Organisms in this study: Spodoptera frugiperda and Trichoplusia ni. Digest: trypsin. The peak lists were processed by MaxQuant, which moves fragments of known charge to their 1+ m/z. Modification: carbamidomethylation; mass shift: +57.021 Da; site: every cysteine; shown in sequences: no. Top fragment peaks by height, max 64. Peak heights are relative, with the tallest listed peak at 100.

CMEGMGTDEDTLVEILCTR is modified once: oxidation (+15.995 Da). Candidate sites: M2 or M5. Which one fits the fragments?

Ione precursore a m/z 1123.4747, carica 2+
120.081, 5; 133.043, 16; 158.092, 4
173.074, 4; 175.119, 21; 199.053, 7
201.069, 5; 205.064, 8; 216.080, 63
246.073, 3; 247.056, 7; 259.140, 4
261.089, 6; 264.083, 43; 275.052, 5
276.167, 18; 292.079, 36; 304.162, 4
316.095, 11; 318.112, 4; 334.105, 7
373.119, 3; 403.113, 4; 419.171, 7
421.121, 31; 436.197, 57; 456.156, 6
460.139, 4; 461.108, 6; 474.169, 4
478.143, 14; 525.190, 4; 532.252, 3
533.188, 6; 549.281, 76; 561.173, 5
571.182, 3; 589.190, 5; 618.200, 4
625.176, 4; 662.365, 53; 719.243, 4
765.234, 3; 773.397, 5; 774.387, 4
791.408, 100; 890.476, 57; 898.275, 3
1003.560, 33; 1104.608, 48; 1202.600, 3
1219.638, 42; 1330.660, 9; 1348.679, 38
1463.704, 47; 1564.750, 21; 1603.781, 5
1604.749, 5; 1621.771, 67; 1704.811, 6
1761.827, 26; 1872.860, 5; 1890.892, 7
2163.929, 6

Assigned site M5: CMEGM[Oxidation]GTDEDTLVEILCTR. The ions b2 at 292.079, b3 at 421.121 and b4 at 478.143 fit M5 and not M2.

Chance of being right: 99%
Peak annotations:
133.043 → a1
158.092 → y1-NH3
175.119 → y1
205.064 → int(GM[Oxidation])
259.140 → y2-NH3
261.089 → int(ME)
264.083 → a2
276.167 → y2
292.079 → b2
316.095 → int(EGM[Oxidation]-H2O)
318.112 → int(MEG)
334.105 → int(EGM[Oxidation])
403.113 → b3-H2O
419.171 → y3-NH3
421.121 → b3
436.197 → y3
478.143 → b4
532.252 → y4-NH3
549.281 → y4
618.200 → b6-CH4SO
625.176 → b5
662.365 → y5
719.243 → b7-CH4SO
765.234 → b7-H2O
773.397 → y6-H2O
774.387 → y6-NH3
791.408 → y6
890.476 → y7
898.275 → b8
1003.560 → y8
1104.608 → y9
1202.600 → y10-NH3
1219.638 → y10
1330.660 → y11-H2O
1348.679 → y11
1463.704 → y12
1564.750 → y13
1604.749 → y14-NH3
1621.771 → y14
1704.811 → y15-CH4SO
1761.827 → y16-CH4SO